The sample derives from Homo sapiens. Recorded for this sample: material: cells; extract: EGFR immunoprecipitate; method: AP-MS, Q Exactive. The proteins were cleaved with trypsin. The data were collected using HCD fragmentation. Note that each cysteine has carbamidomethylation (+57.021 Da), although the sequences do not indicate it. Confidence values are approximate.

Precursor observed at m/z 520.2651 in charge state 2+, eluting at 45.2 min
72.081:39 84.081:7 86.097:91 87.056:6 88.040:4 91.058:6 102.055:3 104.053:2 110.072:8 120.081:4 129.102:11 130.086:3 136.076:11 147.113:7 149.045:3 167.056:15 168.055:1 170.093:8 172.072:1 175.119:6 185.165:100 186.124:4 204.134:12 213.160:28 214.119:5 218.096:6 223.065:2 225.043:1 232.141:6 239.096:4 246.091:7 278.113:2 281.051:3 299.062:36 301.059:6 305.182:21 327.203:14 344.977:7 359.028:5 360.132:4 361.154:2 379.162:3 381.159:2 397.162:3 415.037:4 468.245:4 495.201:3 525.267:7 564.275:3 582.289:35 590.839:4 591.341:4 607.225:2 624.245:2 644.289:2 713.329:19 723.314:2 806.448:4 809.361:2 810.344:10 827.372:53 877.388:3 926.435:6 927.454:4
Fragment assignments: 147.113 [y1+ +K] | 204.134 [y2+ +G] | 305.182 [y3+ +T] | 468.245 [y4+ +Y] | 525.267 [y5+ +G] | 582.289 [y6+ +G] | 713.329 [y7+ +M] | 827.372 [y8+ +N] | 926.435 [y9+ +V] | 213.160 [b2+ +LV] | 327.203 [b3+ +N] | 129.102 [y1-H2O+] | 130.086 [y1-NH3+] | 186.124 [y2-H2O+] | 564.275 [y6-H2O+] | 809.361 [y8-H2O+] | 810.344 [y8-NH3+] | 185.165 [a2+] | 214.119 [int VN] | 218.096 [int NM-CO] | 246.091 [int NM] | 278.113 [int GGY] | 360.132 [int NMGG] | 379.162 [int GGYT] | 72.081 [V immonium] | 84.081 [K-NH3 immonium] | 86.097 [L/I immonium] | 87.056 [N immonium] | 104.053 [M immonium] | 136.076 [Y immonium]
Candidate: LVNMGGYTGK (prob. 0.99)
Monoisotopic mass: 1038.5168 Da; Precursor error: -1.1 ppm; Share of listed intensity explained: 75%; Bond coverage: 9 of 9